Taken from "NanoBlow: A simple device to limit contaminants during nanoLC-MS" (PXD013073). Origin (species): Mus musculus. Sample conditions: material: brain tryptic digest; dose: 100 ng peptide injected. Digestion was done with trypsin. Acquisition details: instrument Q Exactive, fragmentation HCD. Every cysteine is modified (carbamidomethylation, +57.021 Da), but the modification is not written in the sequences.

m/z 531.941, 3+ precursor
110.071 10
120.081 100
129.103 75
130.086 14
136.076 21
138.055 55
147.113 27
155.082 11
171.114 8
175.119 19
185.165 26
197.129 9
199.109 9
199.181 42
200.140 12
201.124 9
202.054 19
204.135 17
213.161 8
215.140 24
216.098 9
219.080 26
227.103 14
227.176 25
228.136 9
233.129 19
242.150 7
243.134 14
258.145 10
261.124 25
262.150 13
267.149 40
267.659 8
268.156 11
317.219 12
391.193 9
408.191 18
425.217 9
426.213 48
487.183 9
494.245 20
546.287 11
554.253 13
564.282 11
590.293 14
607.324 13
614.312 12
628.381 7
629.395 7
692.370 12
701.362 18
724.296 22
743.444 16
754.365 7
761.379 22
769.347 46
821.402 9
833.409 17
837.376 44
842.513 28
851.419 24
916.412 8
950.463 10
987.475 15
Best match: AKPYFPESQNDIGK
Posterior probability: 0.99
PTMs: none
Monoisotopic mass: 1592.7835 Da
Explained intensity: 31%
Bonds covered: 7 of 13
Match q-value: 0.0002
Protein: Ankyrin-3 (Ank3, G5E8K5)
Location: 1848-1861
Assigned peaks:
imm F 120.08
y1-H2O 129.10
y1-NH3 130.09
imm Y 136.08
y1 147.11
b2 200.14
y2 204.14
y3 317.22
internal PYF 408.19
y9++ 494.25
y5 546.29
b5-NH3 590.29
b5 607.32
y7 761.38
y9 987.48
Another precursor seems to contribute: FFTNYESR, 2+, precursor 532.24. Ions: y1 175.12, y2 262.15, y3 391.19, y4 554.25, y6 769.35, y7 916.41